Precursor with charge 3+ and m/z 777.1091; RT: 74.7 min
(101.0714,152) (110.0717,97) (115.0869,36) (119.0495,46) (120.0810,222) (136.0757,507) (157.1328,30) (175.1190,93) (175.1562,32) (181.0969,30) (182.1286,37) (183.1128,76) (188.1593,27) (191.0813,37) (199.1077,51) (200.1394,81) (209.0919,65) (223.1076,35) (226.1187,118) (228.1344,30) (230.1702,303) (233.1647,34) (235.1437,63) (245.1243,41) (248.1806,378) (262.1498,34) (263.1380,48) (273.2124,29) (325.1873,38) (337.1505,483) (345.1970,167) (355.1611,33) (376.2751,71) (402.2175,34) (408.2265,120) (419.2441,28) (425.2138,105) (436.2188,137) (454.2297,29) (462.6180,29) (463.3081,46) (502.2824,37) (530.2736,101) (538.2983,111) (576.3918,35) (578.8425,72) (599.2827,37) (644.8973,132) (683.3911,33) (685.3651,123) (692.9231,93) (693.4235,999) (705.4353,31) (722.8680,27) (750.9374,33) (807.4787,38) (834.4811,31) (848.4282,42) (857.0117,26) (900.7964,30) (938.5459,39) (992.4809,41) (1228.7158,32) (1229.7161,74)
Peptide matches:
1) EPQVYVLDPPK(+229.16)EELSK(+229.16) (0.99)
Elemental formula: C101[13C]8H175N21[15N]2O32
Error: +3.1 ppm
Matched intensity: 58%
Precursor neutral mass: 2328.305 Da
Residues whose order the peaks leave open: E1-Q3, P10-K11
Peak labels:
101.0714: imm Q
136.0757: imm Y
199.1077: a2
200.1394: internal QV-CO
209.0919: b2-H2O
226.1187: internal PQ
228.1344: internal QV
230.1702: whole tag
235.1437: internal VY-CO
263.1380: internal VY
325.1873: internal PQV
337.1505: b3-H2O
355.1611: b3
376.2751: y1
436.2188: b4-H2O
454.2297: b4
463.3081: y2
576.3918: y3
599.2827: b5-H2O
644.8973: y7++
693.4235: y8++
705.4353: y4
750.9374: y9++
807.4787: y10++
834.4811: y5
857.0117: y11++
938.5459: y12++

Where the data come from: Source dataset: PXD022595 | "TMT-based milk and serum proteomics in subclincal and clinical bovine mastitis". The sample is from Bos taurus. Recorded for this sample: material: serum. The proteins were cleaved with trypsin. Data acquired on Q Exactive.